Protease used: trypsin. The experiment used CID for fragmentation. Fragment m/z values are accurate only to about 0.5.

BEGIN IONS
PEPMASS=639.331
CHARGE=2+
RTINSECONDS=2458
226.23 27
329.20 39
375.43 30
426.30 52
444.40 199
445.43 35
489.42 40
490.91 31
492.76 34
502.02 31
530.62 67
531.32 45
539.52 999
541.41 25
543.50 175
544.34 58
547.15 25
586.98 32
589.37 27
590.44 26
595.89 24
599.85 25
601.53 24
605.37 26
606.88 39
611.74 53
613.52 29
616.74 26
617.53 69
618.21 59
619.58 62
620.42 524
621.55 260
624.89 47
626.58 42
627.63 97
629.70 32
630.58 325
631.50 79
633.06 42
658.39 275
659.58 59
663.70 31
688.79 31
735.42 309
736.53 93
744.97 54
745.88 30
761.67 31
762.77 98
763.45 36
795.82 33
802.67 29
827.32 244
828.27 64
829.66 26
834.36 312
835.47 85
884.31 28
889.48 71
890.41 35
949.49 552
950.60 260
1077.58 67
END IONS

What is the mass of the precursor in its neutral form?
Using (m/z − 1.00728) × 2, the mass is 1276.647 Da.

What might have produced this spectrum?
SLKDVDMNSLR (0.99)

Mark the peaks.
| m/z | ion |
|---|---|
| 539.52 | y9²⁺ |
| 949.49 | y8 |
| 620.42 | y5 |
| 630.58 | precursor-H2O²⁺ |
| 834.36 | y7 |
| 735.42 | y6 |
| 658.39 | b6 |
| 950.60 | y8+i |
| 621.55 | y5+i |
| 444.40 | b4 |
| 543.50 | b5 or b10-H2O²⁺ |
| 736.53 | y6+i |
| 835.47 | y7+i |
| 1077.58 | y9 |
| 659.58 | b6+i |
| 426.30 | b4-H2O |
| 489.42 | y4 |
| 329.20 | b3 |
| 445.43 | b4+i |
| 375.43 | y3 |
| 595.89 | y10²⁺ |

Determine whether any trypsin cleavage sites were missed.
Total missed: 1 (after K3).